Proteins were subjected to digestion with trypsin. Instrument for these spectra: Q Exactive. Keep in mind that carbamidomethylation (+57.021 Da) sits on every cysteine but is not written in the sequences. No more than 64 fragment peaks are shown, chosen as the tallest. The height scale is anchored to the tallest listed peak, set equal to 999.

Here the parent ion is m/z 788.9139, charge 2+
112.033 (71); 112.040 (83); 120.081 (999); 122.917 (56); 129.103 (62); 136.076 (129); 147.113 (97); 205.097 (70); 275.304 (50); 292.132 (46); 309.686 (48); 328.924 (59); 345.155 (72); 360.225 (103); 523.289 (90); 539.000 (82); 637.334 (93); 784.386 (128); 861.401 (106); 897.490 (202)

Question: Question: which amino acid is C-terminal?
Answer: Lysine, symbol K.

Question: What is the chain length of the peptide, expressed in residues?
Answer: Residues: 15.

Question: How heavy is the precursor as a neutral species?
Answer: In daltons, 1575.813, from (m/z − 1.00728) × 2.

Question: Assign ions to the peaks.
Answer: F immonium 120.08 | y1-18 129.10 | Y immonium 136.08 | y1 147.11 | b2 205.10 | b3 292.13 | y3 360.23 | y4 523.29 | y6 637.33 | y7 784.39 | y8 897.49

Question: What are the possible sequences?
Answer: FGSGFALLFGGYNVK (very high)

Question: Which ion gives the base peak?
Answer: The ion F immonium gives the peak at m/z 120.081; it corresponds to the immonium ion of phenylalanine.

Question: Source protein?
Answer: ABC transporter permease (TPE_1913, S5ZP39, Treponema pedis), residues 453 to 467.

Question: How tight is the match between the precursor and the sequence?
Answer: Referenced to the computed m/z of 788.9116, the error is +3.0 ppm.